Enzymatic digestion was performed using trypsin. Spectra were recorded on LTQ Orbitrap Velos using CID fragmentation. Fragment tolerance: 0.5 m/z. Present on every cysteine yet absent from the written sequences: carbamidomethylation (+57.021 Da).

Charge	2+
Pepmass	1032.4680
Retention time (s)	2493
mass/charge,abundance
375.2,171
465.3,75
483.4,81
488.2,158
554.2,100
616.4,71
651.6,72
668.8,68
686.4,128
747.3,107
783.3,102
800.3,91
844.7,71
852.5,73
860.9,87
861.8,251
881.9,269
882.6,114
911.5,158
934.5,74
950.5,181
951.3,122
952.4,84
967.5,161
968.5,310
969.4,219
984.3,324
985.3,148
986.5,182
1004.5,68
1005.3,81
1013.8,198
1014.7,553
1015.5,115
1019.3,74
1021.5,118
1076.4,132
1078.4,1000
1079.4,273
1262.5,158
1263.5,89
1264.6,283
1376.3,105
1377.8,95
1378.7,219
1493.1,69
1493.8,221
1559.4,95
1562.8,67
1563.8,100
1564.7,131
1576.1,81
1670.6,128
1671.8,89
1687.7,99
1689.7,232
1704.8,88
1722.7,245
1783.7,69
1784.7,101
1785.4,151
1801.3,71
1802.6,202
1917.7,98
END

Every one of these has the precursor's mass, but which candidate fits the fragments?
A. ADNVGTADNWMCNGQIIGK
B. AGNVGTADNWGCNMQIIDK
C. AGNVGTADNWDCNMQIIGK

(B)
Ion matches (b and y): 2 for A, 21 for B and 15 for C.

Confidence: almost certain, 99%
Identified fragments:
375.2 y3
483.4 b6-NH3
488.2 y4
554.2 b7-NH3
616.4 y5
686.4 b8
747.3 y6
783.3 b9-NH3 or y13++
800.3 b9
911.5 y16++
968.5 y17++
986.5 b10
1004.5 y8-NH3
1021.5 y8
1078.4 y9
1079.4 y9 isotope
1264.6 y10
1378.7 y11
1493.8 y12
1564.7 y13
1689.7 b16
1704.8 y15-H2O
1722.7 y15
1784.7 b17-H2O
1802.6 b17
1917.7 b18